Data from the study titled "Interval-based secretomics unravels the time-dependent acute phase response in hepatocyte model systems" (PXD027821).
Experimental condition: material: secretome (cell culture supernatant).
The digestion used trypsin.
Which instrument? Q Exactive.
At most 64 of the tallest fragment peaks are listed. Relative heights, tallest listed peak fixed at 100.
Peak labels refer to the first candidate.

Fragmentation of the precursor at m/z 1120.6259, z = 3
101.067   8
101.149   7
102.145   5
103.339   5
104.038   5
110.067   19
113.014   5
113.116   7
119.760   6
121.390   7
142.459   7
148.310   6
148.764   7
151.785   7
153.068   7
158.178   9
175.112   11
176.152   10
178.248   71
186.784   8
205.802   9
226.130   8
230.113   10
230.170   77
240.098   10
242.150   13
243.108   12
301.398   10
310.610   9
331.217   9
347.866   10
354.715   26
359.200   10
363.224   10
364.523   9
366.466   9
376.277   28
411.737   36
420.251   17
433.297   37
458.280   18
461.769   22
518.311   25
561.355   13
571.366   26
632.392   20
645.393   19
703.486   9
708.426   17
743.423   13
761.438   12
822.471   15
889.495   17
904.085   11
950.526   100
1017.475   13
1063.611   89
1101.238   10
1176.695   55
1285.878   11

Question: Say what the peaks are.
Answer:
376.277  y1 +K[+229.1629]
433.297  y2 +G
561.355  y3 +Q
632.392  y4 +A
761.438  y5 +E
889.495  y6 +Q
458.280  b2 +[+229.1629]-EV
571.366  b3 +L
708.426  b4 +H
354.715  b4^2
822.471  b5 +N
411.737  b5^2
950.526  b6 +Q
1063.611  b7 +L
1176.695  b8 +L
645.393  b9^2 +L
743.423  y5-18
331.217  a1
230.113  int(QT)
242.150  int(QL)
243.108  int(NQ)
230.170  tag ion

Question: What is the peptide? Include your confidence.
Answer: [+229.1629]-EVLHNQLLLQTQLVDQLQQQEAQGK[+229.1629] - 99%